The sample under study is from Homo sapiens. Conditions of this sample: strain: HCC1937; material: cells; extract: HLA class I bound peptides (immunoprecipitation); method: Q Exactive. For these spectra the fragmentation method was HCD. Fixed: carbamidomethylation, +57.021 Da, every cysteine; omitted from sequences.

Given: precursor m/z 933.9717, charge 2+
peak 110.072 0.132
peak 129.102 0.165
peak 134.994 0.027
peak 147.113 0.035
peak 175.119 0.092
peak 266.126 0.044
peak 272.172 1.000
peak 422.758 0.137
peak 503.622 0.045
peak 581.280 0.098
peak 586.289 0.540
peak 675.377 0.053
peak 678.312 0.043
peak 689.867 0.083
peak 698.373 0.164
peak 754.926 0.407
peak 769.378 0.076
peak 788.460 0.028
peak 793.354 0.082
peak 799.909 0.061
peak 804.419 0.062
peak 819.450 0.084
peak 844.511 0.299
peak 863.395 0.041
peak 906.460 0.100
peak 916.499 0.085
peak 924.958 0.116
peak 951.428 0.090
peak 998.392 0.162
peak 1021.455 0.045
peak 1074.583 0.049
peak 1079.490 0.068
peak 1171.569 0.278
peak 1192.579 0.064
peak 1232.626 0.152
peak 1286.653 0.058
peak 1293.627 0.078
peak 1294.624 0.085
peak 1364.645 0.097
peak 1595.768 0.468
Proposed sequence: KSSTVATLQGTPDHGDPR, probability 0.99
Monoisotopic mass: 1865.9232 Da
Protein: Mitotic interactor and substrate of PLK1 (MISP, Q8IVT2)
Position in protein: 154-171
Species: Homo sapiens
Precursor neutral mass: 1865.929 Da
Order taken from the database: K1-V5, G10-T11, P12-D13, H14-D16
Ion assignments:
- y1 +R, 175.119
- y2 +P, 272.172
- y5 +HGD, 581.280
- y7 +PD, 793.354
- y9 +GT, 951.428
- y10 +Q, 1079.490
- y11 +L, 1192.579
- y12 +T, 1293.627
- y13 +A, 1364.645
- b7, 675.377
- b8 +L, 788.460
- b9 +Q, 916.499
- b11 +GT, 1074.583
- b13 +PD, 1286.653
- b16 +HGD, 1595.768
- prec-H2O++, 924.958
- H immonium, 110.072
- y12 iso1, 1294.624